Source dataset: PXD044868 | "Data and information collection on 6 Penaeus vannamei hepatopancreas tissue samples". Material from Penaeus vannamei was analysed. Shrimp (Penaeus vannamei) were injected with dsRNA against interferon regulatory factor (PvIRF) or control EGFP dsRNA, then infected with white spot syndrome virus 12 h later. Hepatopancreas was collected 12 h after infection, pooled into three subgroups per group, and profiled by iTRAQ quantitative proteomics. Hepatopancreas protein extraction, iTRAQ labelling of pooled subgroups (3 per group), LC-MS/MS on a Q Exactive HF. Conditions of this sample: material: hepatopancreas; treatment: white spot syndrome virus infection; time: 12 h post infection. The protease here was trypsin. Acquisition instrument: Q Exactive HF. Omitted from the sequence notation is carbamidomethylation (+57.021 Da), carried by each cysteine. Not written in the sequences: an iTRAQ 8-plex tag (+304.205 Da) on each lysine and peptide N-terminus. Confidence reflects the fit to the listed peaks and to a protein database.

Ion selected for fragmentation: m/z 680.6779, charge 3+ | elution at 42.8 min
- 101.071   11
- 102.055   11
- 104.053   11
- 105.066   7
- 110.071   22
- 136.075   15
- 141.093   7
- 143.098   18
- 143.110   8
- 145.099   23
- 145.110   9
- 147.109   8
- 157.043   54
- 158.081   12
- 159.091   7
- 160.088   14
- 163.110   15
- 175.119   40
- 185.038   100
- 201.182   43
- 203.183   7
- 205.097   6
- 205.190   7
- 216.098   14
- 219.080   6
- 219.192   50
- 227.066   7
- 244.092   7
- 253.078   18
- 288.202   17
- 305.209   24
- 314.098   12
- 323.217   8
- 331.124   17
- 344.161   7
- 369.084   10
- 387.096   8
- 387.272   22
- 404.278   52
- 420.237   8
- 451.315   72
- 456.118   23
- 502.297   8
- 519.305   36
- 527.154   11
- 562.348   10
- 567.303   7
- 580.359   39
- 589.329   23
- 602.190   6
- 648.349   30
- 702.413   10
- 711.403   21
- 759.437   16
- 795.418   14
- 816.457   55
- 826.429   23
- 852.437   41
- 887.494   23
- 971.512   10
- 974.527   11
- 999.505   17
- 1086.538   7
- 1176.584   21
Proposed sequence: VN[+0.9840]EFGFSQDMEK
Conf.: 0.99
Close rivals: none
Mods: deamidation on N2
Molecular formula: C76[13C]14H138N20[15N]2O29S
Calculated monoisotopic mass: 2039.0131 Da
Intensity explained: 33%
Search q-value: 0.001
Organism: Penaeus vannamei
Observed mass: 2039.012 Da
Peak annotations: [(101.071, "Q immonium"), (102.055, "E immonium"), (104.053, "M immonium"), (331.124, "internal-SQD"), (404.278, "b1"), (451.315, "y1"), (519.305, "b2"), (562.348, "y2-H2O"), (580.359, "y2"), (648.349, "b3"), (711.403, "y3"), (795.418, "b4"), (826.429, "y4"), (852.437, "b5"), (971.512, "a6"), (999.505, "b6"), (1086.538, "b7")]